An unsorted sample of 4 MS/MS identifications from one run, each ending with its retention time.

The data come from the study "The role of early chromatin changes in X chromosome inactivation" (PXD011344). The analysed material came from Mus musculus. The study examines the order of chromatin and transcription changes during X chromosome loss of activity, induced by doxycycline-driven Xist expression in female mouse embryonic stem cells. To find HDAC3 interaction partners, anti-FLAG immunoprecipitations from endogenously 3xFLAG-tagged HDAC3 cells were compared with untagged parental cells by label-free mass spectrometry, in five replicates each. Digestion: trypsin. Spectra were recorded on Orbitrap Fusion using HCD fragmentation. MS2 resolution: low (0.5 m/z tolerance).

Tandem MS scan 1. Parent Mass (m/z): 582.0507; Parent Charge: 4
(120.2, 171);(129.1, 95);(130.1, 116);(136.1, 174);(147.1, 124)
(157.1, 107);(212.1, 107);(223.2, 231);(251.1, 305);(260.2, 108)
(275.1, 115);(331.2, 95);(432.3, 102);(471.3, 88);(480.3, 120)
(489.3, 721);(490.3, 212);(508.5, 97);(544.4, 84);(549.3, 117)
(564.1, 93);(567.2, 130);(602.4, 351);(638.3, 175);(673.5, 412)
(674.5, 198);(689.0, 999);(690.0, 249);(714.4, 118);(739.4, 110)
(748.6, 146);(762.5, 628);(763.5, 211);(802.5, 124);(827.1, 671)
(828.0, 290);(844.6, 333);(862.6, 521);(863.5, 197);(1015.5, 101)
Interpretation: HINDSAPEVRDAAFEALGTALK [very strong]
Peak identities: 120.2 -> imm. F, 129.1 -> y1-H2O, 130.1 -> y1-NH3, 147.1 -> y1, 223.2 -> a2, 251.1 -> b2, 260.2 -> y2, 331.2 -> y3, 432.3 -> y4, 471.3 -> y5-H2O, 480.3 -> b4, 489.3 -> y5, 490.3 -> y5 iso1, 549.3 -> b5-H2O, 567.2 -> b5, 602.4 -> y6, 638.3 -> b6, 673.5 -> y7, 674.5 -> y7 iso1, 689.0 -> b13++, 762.5 -> b14++, 802.5 -> y8, 827.1 -> b15++, 844.6 -> y16++, 862.6 -> b16++
Elution time: 63.3 minutes

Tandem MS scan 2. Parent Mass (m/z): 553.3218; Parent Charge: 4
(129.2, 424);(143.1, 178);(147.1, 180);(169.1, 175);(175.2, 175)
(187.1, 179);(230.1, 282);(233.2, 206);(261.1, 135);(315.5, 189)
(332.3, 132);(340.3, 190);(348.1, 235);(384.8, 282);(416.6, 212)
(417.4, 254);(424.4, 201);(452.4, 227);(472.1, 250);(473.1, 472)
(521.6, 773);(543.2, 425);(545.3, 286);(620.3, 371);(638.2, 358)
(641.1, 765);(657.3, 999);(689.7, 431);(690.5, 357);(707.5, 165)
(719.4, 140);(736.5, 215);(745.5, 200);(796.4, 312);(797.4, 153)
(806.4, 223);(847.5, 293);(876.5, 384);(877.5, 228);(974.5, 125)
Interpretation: AAVGPARLPPPAAPPPAPPPGRR [very strong]
Peak identities: 143.1 -> b2, 175.2 -> y1, 340.3 -> y6++, 417.4 -> b9++, 424.4 -> y8++, 473.1 -> y9++, 521.6 -> y10++, 638.2 -> y19+++, 641.1 -> y13++, 657.3 -> y20+++, 689.7 -> y14++, 719.4 -> b8-NH3, 736.5 -> b8, 847.5 -> y8
Elution time: 29.2 minutes

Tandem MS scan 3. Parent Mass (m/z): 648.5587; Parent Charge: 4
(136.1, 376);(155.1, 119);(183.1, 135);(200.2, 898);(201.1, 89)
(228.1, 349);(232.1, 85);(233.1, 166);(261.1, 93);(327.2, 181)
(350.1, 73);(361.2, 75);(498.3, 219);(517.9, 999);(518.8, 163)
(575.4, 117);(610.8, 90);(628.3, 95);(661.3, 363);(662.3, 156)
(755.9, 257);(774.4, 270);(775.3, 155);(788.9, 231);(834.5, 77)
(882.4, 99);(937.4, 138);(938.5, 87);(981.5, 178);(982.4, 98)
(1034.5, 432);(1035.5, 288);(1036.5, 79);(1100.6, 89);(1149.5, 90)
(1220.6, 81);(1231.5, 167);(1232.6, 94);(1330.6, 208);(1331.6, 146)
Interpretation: NLVMFRNEGFYADPYLYHEGR [very strong]
Peak identities: 136.1 -> imm. Y, 200.2 -> a2, 228.1 -> b2, 232.1 -> y2, 327.2 -> b3, 361.2 -> y3, 498.3 -> y4, 517.9 -> y8++, 575.4 -> y9++, 610.8 -> y10++, 661.3 -> y5, 662.3 -> y5 iso1, 755.9 -> y18+++, 774.4 -> y6, 775.3 -> y6 iso1, 788.9 -> y19+++, 937.4 -> y7, 938.5 -> y7 iso1, 1034.5 -> y8, 1035.5 -> y8 iso1, 1149.5 -> y9, 1220.6 -> y10
Elution time: 63.2 minutes

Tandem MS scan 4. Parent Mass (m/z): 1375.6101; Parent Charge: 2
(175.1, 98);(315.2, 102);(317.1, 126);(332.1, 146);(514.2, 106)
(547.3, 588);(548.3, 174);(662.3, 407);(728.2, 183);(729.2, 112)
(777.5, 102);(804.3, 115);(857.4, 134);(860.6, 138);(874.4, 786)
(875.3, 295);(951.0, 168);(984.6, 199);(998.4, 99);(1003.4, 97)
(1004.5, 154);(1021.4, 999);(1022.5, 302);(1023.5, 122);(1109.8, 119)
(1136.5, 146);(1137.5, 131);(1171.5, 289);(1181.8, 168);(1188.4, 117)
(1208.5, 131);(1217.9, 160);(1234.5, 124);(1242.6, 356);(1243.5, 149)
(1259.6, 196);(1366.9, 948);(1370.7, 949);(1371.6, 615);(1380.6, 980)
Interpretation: MGQAGSTISNSHAQPFDFPDDSQNAK [very strong]
Peak identities: 315.2 -> y3-NH3, 317.1 -> b3, 332.1 -> y3, 514.2 -> b6-H2O, 547.3 -> y5, 548.3 -> y5 iso1, 662.3 -> y6, 728.2 -> b8-H2O, 777.5 -> y7, 857.4 -> y8-NH3, 874.4 -> y8, 875.3 -> y8 iso1, 1003.4 -> y9-H2O or y18++, 1004.5 -> y9-NH3, 1021.4 -> y9, 1022.5 -> y9 iso1, 1136.5 -> y10, 1137.5 -> y10 iso1, 1171.5 -> b12, 1208.5 -> y23-H2O++, 1217.9 -> y23++, 1242.6 -> b13, 1243.5 -> b13 iso1, 1366.9 -> parent-H2O++, 1370.7 -> b14, 1371.6 -> b14 iso1, 1380.6 -> y12
Elution time: 42.5 minutes